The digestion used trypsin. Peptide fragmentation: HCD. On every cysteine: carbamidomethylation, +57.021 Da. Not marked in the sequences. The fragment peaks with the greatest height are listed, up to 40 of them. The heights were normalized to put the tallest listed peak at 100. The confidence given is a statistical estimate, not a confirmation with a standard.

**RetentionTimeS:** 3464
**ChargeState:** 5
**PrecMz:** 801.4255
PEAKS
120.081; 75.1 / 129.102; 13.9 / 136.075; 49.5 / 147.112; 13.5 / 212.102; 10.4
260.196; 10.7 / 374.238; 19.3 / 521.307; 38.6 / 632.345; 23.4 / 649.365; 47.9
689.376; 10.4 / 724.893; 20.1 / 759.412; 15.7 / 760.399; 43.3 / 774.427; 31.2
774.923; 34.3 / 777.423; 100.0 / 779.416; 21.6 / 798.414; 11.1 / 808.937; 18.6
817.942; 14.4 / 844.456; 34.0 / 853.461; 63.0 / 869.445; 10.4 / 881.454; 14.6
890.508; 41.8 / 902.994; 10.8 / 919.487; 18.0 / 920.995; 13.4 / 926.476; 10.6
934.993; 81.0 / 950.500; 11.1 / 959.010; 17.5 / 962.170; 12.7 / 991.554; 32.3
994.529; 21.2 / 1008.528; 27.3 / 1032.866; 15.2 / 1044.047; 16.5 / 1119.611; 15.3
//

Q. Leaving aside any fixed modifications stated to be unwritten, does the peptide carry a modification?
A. Yes, as follows: oxidation on M2.

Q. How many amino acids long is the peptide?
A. The peptide is 34 residues long.

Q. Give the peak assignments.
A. 147.112 (y1), 260.196 (y2), 374.238 (y3), 521.307 (y4), 649.365 (y5), 777.423 (y6), 890.508 (y7), 991.554 (y8), 1119.611 (y9), 959.010 (y16^2), 994.529 (y17^2), 689.376 (b11^2), 724.893 (b12^2), 774.427 (b13^2), 817.942 (b14^2), 853.461 (b15^2), 934.993 (b16^2), 1008.528 (b17^2), 1044.047 (b18^2), 881.454 (b23^3), 962.170 (b25^3), 129.102 (y1-18), 760.399 (y6-17), 950.500 (y16-17^2), 808.937 (b14-18^2), 844.456 (b15-18^2), 926.476 (b16-17^2), 120.081 (Imm-F), 136.075 (Imm-Y), 774.923 (b13^2 13C)

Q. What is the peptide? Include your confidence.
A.
1. VM[Oxidation]HKQLLLFHNAVSAYFAGNQKQLEQTLQQFNIK, probability 99%

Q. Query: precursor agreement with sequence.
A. Compared with the calculated m/z (801.4260), the error amounts to -0.7 ppm.

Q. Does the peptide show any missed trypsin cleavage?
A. Total missed: 2 (after K4 and K22).

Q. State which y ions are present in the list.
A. y1, y2, y3, y4, y5, y6, y7, y8, y9, y16 and y17.